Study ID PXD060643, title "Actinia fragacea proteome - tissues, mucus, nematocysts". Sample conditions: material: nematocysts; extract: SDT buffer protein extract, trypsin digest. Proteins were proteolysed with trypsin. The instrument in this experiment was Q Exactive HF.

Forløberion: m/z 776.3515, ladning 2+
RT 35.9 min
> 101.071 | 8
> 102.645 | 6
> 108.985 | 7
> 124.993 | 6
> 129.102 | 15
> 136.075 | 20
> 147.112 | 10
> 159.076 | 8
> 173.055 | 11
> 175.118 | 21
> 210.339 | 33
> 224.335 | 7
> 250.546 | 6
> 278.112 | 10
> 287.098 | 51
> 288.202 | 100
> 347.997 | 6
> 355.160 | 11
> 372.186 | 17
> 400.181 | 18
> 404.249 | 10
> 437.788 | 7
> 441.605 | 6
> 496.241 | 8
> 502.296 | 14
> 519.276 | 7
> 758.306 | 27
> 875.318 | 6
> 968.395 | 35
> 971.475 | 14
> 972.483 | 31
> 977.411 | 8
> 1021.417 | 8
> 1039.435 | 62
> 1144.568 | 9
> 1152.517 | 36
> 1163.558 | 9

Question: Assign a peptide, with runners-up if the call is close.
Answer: DGNILASC[Carbamidomethyl]SDDGTVK
Confidence in the match: 99%

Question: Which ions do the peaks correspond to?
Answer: y10 (1039.435), b3 (287.098), y11 (1152.517), y9 (968.395), b4 (400.181), a4 (372.186), y1-H2O (129.102), b2 (173.055), y4 (404.249), y1 (147.112), y10-H2O (1021.417), b5-NH3 (496.241), y5 (519.276)

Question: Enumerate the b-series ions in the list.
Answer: b2, b3 and b4.

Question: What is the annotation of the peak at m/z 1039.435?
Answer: m/z 1039.435 = y10; the last 10 residues (ASCSDDGTVK), charge 1+.